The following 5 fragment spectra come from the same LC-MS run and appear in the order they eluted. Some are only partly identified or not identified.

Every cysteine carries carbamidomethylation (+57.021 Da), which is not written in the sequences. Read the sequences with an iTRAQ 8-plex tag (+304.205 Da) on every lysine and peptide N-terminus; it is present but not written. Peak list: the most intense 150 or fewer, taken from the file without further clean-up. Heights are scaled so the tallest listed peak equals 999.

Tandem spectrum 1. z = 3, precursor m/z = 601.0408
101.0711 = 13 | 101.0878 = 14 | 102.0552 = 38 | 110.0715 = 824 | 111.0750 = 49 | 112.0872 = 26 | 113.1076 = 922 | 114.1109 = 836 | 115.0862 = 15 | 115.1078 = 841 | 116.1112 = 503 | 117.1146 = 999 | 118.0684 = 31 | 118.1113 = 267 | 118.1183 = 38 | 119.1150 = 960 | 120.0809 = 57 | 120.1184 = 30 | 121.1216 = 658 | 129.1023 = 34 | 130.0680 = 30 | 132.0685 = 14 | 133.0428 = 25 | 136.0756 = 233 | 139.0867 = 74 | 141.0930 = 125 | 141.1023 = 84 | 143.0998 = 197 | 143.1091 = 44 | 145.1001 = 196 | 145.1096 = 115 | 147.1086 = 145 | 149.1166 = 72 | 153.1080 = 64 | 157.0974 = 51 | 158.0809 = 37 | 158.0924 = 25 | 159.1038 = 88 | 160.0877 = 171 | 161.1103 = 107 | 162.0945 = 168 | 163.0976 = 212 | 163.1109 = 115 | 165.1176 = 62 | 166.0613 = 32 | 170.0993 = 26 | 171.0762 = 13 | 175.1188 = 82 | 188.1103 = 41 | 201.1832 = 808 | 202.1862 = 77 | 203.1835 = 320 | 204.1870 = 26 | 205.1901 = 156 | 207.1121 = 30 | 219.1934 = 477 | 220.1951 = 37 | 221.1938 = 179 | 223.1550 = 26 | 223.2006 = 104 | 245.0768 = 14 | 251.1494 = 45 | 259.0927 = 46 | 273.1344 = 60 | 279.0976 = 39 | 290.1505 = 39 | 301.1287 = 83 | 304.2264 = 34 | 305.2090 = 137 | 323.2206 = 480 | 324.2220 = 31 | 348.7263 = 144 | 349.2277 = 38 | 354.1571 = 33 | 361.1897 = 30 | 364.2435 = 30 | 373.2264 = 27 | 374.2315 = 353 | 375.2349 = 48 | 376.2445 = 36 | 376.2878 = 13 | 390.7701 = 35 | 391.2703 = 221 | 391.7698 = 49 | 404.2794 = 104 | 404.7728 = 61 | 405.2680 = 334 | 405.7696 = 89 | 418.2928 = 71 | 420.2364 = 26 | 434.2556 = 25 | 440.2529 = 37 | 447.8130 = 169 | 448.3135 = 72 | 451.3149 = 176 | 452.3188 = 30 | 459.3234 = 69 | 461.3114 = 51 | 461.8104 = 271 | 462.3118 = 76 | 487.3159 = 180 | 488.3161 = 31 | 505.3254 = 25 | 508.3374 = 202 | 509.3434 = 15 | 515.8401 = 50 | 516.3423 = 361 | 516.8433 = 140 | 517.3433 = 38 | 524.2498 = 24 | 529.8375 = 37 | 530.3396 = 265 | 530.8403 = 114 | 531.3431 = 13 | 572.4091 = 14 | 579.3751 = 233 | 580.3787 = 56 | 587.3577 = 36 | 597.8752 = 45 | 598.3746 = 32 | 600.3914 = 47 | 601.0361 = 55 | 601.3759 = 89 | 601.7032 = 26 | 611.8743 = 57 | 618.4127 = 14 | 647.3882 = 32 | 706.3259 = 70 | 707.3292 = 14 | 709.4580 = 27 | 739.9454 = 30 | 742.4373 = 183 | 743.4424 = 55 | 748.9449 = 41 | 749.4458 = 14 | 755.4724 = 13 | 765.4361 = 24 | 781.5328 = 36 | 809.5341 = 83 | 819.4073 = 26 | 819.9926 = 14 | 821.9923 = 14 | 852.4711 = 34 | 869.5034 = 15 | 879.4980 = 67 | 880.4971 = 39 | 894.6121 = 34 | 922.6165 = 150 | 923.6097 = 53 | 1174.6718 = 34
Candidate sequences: {"ALTSLLRYAGK": 0.45, "anything else": 0.55}
Fragment annotation: 112.0872 imm(R-NH3); 113.1076 reporter ion; 114.1109 reporter ion; 115.1078 reporter ion; 116.1112 reporter ion; 117.1146 reporter ion; 118.1113 reporter ion; 118.1183 reporter ion; 119.1150 reporter ion; 120.1184 reporter ion; 121.1216 reporter ion; 136.0756 imm(Y); 305.2090 whole tag; 376.2445 b1; 451.3149 y1; 452.3188 y1 isotope; 508.3374 y2; 509.3434 y2 isotope; 530.3396 b7(2+); 530.8403 b7(2+) isotope; 531.3431 b7(2+) 2nd isotope; 579.3751 y3; 580.3787 y3 isotope; 601.0361 parent(3+); 601.3759 parent(3+) isotope; 611.8743 b8(2+); 647.3882 b9(2+); 742.4373 y4; 743.4424 y4 isotope

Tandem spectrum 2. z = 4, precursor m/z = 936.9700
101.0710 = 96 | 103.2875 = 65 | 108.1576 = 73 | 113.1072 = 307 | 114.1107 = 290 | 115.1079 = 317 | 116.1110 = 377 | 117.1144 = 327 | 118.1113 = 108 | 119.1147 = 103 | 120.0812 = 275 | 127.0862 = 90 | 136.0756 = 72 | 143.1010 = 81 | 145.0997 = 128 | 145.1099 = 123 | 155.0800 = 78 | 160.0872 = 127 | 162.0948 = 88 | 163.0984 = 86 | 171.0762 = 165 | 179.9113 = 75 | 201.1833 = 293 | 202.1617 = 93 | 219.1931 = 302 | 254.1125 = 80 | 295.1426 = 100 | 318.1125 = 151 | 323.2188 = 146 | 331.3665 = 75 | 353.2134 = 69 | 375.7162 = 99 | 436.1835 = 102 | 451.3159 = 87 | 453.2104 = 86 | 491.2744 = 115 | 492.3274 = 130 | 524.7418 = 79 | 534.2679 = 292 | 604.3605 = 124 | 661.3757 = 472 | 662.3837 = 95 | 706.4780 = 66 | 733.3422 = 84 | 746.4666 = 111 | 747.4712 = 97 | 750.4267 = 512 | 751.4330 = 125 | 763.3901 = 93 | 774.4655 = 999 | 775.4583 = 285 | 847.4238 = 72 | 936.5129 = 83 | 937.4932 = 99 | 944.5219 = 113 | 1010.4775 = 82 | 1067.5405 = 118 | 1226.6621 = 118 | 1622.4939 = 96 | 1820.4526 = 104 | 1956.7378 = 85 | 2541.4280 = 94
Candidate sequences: no confident match

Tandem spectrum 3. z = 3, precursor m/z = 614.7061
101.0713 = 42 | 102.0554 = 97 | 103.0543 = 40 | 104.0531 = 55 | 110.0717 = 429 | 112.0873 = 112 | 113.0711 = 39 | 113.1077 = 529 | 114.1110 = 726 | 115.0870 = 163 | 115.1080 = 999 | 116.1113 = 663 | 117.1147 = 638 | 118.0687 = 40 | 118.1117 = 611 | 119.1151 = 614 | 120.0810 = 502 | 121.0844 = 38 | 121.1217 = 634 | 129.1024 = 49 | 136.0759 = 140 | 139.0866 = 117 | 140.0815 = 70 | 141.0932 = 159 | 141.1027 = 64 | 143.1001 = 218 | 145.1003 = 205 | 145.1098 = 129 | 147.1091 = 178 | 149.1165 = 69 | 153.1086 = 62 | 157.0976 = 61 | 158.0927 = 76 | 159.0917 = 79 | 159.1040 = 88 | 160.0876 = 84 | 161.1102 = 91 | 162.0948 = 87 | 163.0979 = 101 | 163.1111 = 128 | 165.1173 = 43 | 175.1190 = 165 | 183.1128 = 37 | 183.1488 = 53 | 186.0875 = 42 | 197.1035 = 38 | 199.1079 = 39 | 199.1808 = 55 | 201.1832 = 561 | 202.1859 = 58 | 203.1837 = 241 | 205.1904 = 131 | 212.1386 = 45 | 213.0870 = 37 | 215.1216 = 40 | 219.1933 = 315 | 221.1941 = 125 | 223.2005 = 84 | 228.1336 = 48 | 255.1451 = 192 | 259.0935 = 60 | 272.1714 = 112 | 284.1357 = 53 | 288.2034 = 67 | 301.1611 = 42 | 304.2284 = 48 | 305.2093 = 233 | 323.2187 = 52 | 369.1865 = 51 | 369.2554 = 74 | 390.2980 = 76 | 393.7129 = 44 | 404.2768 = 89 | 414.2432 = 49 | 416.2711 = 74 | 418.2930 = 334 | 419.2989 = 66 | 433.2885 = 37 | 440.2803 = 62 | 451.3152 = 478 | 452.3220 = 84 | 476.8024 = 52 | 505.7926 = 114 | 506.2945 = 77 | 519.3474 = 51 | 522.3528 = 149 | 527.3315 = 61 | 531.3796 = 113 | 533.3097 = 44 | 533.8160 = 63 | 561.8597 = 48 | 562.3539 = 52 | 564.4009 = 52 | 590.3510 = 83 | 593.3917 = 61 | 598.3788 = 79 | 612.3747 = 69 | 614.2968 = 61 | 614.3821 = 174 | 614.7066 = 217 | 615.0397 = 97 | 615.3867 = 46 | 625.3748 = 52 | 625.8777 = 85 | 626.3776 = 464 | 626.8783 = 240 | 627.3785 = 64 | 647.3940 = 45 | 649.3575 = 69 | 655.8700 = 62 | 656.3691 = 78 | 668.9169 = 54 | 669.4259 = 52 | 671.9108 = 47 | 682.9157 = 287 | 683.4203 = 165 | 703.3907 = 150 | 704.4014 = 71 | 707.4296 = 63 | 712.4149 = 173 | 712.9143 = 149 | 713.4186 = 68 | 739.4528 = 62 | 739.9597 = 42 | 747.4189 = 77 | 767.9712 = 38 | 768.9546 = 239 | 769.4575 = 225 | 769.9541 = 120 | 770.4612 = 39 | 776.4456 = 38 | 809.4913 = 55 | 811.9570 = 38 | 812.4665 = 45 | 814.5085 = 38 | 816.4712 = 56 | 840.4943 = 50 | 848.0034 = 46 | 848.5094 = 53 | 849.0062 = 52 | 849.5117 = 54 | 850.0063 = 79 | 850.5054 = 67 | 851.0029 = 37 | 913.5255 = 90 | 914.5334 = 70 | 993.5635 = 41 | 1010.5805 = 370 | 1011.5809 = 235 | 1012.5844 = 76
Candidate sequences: {"ILSGRPPLGFLNPR with an M+1 precursor": 0.90}
Fragment annotation: 112.0873 imm(R-NH3); 113.1077 reporter ion; 114.1110 reporter ion; 115.1080 reporter ion; 116.1113 reporter ion; 117.1147 reporter ion; 118.1117 reporter ion; 119.1151 reporter ion; 121.1217 reporter ion; 158.0927 y1-NH3; 175.1190 y1; 255.1451 y2-NH3; 272.1714 y2; 301.1611 internal-SGR; 369.1865 y3-NH3; 390.2980 a1; 414.2432 internal-LSGR; 416.2711 b5(2+); 418.2930 b1; 419.2989 b1 isotope; 505.7926 y9(2+); 506.2945 y9(2+) isotope; 531.3796 b2; 598.3788 b9(2+); 625.3748 internal-PPLGFL; 626.3776 internal-PPLGFL isotope; 627.3785 internal-PPLGFL 2nd isotope; 655.8700 y12(2+); 656.3691 y12(2+) isotope; 671.9108 b10(2+); 703.3907 y6; 712.4149 y13(2+); 712.9143 y13(2+) isotope; 713.4186 y13(2+) 2nd isotope; 814.5085 b5-NH3; 816.4712 y7; 913.5255 y8; 914.5334 y8 isotope; 1010.5805 y9; 1011.5809 y9 isotope; 1012.5844 y9 2nd isotope

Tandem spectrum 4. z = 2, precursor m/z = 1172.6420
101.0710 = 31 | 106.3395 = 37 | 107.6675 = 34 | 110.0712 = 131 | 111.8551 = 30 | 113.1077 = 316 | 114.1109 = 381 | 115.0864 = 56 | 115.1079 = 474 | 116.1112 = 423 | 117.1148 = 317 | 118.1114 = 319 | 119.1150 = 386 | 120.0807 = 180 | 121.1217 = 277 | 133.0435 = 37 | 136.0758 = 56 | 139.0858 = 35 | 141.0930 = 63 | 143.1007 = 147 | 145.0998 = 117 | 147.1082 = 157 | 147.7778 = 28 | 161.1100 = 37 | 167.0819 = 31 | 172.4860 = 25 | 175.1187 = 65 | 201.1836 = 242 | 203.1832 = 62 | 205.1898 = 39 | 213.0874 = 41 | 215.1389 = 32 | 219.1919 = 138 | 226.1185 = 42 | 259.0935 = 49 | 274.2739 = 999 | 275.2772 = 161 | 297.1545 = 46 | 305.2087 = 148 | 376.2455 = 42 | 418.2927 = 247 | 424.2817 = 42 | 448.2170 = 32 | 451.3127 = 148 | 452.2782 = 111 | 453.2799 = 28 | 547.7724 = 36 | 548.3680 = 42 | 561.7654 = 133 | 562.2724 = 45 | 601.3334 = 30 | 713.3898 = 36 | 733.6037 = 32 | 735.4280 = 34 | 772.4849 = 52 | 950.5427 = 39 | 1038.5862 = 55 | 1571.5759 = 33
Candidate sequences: none found

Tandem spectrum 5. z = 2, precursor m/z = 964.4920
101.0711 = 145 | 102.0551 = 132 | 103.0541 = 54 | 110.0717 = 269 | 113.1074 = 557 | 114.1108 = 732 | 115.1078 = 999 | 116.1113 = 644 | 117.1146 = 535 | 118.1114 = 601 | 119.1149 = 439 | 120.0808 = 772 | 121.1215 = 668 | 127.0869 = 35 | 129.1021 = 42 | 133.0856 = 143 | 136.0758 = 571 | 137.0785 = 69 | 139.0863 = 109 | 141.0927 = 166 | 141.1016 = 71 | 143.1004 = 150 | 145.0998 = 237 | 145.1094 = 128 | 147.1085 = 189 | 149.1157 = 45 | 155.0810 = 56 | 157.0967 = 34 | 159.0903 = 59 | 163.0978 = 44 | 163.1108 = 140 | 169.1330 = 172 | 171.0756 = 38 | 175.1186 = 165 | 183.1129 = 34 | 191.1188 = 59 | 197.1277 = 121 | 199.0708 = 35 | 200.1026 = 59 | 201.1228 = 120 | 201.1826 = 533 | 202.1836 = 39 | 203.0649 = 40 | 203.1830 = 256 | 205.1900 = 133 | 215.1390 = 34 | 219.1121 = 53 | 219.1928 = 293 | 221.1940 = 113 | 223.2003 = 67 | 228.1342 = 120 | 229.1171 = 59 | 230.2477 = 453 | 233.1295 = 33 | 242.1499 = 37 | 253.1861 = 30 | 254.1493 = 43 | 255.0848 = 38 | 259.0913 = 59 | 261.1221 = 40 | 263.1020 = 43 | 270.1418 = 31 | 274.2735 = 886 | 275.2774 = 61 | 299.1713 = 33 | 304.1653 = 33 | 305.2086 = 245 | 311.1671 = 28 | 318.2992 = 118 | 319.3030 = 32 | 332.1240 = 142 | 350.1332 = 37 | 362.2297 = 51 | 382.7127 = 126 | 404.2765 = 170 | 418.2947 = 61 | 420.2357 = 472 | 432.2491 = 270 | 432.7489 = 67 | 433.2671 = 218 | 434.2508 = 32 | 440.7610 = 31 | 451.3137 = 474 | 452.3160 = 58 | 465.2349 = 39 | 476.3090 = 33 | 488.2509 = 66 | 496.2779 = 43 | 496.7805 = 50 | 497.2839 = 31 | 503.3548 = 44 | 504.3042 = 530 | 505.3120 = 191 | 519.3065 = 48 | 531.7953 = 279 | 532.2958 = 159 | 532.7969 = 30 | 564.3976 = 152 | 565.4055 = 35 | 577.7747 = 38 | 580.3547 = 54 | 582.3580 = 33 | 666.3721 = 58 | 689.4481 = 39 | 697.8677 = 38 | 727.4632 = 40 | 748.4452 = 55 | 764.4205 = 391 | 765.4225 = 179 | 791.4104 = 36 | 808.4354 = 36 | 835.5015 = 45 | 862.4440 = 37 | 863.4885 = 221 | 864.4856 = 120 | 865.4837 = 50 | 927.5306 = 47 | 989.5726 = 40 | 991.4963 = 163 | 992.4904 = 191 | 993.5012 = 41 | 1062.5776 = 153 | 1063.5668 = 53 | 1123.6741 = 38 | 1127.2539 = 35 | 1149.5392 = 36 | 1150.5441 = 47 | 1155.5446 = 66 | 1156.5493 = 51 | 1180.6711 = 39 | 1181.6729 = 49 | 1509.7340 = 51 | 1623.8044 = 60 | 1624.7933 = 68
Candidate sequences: unassigned

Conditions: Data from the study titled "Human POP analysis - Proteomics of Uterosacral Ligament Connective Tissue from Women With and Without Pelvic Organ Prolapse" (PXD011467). Sample source (organism): Homo sapiens. Protease used: trypsin. The instrument was Q Exactive.